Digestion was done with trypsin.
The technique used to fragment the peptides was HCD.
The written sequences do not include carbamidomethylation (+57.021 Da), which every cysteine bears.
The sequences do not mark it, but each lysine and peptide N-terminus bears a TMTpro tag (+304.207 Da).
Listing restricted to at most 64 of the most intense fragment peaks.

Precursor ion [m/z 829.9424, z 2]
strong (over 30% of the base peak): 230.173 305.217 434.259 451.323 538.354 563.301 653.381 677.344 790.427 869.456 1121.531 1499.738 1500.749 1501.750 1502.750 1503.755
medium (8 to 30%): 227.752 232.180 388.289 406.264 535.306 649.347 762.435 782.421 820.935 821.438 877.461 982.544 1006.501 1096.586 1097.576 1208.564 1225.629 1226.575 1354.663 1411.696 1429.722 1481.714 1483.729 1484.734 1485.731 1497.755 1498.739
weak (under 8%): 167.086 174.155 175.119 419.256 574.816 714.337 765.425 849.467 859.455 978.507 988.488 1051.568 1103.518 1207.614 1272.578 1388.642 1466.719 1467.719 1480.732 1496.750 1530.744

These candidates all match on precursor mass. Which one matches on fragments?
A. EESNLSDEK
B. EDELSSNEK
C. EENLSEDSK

C. Matched b and y fragment ions: 8 for A, 4 for B and 16 for C.

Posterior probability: 99%
Interpreted peaks:
- tag ion, 305.217
- a1, 406.264
- b1, 434.259
- y1, 451.323
- a2, 535.306
- y2, 538.354
- b2, 563.301
- a3, 649.347
- y3, 653.381
- b3, 677.344
- a4, 762.435
- y4, 782.421
- b4, 790.427
- precursor-H2O++, 820.935
- precursor-H2O++ 13C, 821.438
- a5, 849.467
- b5-H2O, 859.455
- y5, 869.456
- b5, 877.461
- a6, 978.507
- y6, 982.544
- b6-H2O, 988.488
- b6, 1006.501
- y7, 1096.586
- b7-H2O, 1103.518
- b7, 1121.531
- y8-H2O, 1207.614
- b8, 1208.564
- y8, 1225.629